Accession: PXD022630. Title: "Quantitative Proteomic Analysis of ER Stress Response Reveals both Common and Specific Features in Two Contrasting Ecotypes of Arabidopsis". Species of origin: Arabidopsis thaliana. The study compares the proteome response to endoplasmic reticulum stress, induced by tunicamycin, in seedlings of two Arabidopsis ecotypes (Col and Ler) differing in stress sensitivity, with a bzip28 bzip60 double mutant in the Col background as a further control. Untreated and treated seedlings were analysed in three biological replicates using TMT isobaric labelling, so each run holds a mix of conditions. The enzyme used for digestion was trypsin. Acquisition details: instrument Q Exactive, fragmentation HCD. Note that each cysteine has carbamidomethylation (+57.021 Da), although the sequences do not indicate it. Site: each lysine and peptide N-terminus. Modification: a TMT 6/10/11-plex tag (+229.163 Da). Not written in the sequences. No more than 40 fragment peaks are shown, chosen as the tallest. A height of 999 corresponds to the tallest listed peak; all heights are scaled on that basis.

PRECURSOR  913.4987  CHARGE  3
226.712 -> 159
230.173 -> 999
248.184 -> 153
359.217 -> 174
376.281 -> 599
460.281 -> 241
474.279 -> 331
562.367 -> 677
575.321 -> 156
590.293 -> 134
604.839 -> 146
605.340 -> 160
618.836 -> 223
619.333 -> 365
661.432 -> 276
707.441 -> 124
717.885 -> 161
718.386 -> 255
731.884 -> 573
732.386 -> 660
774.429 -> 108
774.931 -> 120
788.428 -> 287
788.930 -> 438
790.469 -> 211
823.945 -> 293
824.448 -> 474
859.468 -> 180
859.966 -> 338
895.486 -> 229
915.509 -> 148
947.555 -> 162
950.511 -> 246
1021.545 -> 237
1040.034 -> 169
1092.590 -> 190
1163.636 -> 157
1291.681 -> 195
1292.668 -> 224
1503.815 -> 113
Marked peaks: 230.173 [cleaved tag], 359.217 [b1], 376.281 [y1], 474.279 [b4(2+)], 562.367 [y2], 575.321 [b5(2+)], 590.293 [b3], 618.836 [b6(2+)], 661.432 [y3], 731.884 [b8(2+)], 732.386 [b8(2+)+i], 788.428 [b9(2+)], 788.930 [b9(2+)+i], 790.469 [y4], 823.945 [b10(2+)], 824.448 [b10(2+)+i], 859.468 [b11(2+)], 859.966 [b11(2+)+i], 947.555 [b4], 950.511 [y5], 1021.545 [y6], 1092.590 [y7], 1163.636 [y8]
Top candidate: EACKW(+15.99)SPELAAACEVWK
Certainty: fairly high, 90%
Chemical formula: C114[13C]12H195N26[15N]3O34S2; Precursor mass error: +20.7 ppm; Bond coverage: 14 of 16; Stretches of unproven order: A2-C3, P7-E8